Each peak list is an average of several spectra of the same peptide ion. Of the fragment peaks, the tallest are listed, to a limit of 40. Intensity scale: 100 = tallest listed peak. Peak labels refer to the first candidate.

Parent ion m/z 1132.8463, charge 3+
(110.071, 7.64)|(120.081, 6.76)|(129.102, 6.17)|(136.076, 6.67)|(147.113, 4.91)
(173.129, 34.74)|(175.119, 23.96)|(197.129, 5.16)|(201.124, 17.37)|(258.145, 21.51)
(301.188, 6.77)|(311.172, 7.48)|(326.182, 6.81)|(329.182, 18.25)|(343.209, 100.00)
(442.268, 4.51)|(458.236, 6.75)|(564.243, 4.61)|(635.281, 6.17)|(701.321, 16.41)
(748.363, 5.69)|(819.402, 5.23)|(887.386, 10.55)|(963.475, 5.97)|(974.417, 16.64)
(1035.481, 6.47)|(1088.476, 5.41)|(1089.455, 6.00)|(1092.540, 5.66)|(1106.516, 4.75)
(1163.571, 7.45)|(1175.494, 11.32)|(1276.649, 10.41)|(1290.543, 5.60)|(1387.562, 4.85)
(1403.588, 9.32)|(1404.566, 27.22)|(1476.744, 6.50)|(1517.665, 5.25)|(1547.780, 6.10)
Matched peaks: 175.12: y1, 343.21: y3, 458.24: y4, 701.32: y7, 887.39: y9, 974.42: y10, 1175.49: y12, 1404.57: y15, 201.12: b2, 258.15: b3, 329.18: b4, 442.27: b5, 1092.54: b11, 1163.57: b12, 1276.65: b13, 1476.74: b15, 1547.78: b16, 326.18: y3-NH3, 311.17: b4-H2O, 173.13: a2, 301.19: a4, 564.24: internal PEAHE, 635.28: internal PEAHEA, 110.07: H immonium
Peptide call: SIGALSPEAHEALAEAMNSIGGN(deam)SNSGEGGEDPAR
How sure: 85%
Runners-up: SIGALSPEAHEALAEAMNSIGGNSN(deam)SGEGGEDPAR (prob. 10%)
Calculated monoisotopic mass: 3395.5172 Da; Source protein: Glutamate synthase [NADPH] large chain (gltB, P09831); Protein positions: 864-898

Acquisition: The sample is from Escherichia coli. Fragmentation by HCD.